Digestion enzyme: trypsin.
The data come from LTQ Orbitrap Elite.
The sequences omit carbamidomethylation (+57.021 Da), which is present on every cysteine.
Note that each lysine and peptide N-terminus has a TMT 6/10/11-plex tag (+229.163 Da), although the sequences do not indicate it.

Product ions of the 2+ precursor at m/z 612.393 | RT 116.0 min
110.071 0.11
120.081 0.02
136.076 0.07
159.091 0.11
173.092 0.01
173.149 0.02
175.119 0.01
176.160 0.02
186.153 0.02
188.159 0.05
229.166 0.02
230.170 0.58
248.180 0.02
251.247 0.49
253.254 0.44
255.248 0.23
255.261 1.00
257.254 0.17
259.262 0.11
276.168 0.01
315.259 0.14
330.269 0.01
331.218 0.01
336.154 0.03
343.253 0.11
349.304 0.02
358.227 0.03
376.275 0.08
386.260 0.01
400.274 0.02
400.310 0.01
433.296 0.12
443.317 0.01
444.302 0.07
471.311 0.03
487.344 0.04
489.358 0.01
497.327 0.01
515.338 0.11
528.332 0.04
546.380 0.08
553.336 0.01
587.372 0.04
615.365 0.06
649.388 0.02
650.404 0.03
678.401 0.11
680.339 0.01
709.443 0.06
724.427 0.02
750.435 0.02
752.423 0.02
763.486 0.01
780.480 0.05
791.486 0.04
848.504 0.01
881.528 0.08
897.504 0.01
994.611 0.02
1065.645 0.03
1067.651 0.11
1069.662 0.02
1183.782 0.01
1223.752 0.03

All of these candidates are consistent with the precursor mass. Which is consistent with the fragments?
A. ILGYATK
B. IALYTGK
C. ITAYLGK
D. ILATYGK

C

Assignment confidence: 99%
Fragment assignments: 230.170 (tag ion) | 315.259 (a1+) | 433.296 (y2+) | 515.338 (b3+) | 678.401 (b4+) | 343.253 (b1+) | 881.528 (y6+) | 376.275 (y1+) | 546.380 (y3+) | 136.076 (Imm-Y) | 444.302 (b2+) | 709.443 (y4+) | 780.480 (y5+) | 487.344 (a3+) | 791.486 (b5+) | 336.154 (internal-TAY) | 650.404 (a4+) | 848.504 (b6+) | 497.327 (b3-H2O+) | 763.486 (a5+)